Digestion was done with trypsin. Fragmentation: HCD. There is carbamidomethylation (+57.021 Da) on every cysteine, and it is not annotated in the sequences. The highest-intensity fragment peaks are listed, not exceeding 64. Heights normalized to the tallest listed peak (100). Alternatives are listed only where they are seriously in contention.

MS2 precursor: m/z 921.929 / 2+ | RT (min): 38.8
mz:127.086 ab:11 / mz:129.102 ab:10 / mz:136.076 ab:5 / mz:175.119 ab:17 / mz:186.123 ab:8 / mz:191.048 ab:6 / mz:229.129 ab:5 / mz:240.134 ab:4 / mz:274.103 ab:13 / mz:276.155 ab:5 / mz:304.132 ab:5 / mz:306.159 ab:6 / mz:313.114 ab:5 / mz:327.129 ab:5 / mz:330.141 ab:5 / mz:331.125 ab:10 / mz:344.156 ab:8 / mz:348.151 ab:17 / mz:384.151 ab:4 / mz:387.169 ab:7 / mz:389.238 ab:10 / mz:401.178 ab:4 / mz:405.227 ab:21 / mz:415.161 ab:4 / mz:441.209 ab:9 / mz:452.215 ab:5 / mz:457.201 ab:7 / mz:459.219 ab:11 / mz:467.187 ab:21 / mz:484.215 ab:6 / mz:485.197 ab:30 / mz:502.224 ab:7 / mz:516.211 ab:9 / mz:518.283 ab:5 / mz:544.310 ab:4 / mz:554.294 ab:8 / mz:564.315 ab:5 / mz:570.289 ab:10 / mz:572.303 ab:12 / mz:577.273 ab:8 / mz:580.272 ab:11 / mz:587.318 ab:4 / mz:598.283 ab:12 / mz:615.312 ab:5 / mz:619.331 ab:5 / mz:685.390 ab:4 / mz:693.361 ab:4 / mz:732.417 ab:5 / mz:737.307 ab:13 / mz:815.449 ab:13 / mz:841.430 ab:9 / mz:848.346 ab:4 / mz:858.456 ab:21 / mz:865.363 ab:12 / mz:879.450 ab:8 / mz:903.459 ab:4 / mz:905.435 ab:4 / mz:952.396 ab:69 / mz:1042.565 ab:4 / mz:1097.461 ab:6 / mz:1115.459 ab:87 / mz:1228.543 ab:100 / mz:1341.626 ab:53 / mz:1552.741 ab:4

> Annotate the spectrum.
imm(Y) (136.076), y1 (175.119), GK[+43.0058] internal (229.129), b3 (274.103), y2 (306.159), b4-H2O (313.114), b4 (331.125), DGK[+43.0058] internal (344.156), GDGK[+43.0058] internal (401.178), y3 (405.227), b5-H2O (484.215), b5-NH3 (485.197), b5 (502.224), y5 (577.273), a6 (587.318), b6-NH3 (598.283), b6 (615.312), y6 (737.307), y7 (865.363), y8 (952.396), y9 (1115.459), y10 (1228.543), y11 (1341.626)

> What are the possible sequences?
TGDGK[+43.0058]ILYSQCGDVMR - probable, 90% / [+43.0058]-TGDGKILYSQCGDVMR - outside chance, 5%

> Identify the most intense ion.
Identity of m/z 1228.543: y10 - the last 10 residues (LYSQCGDVMR), charge 1+.

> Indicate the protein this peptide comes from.
Myosin light polypeptide 6 (MYL6, P60660), residues 22 to 37.

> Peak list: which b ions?
b3, b4, b5 and b6.

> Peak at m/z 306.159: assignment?
The ion observed at m/z 306.159 is y2. It represents the last 2 residues (MR), charge 1+.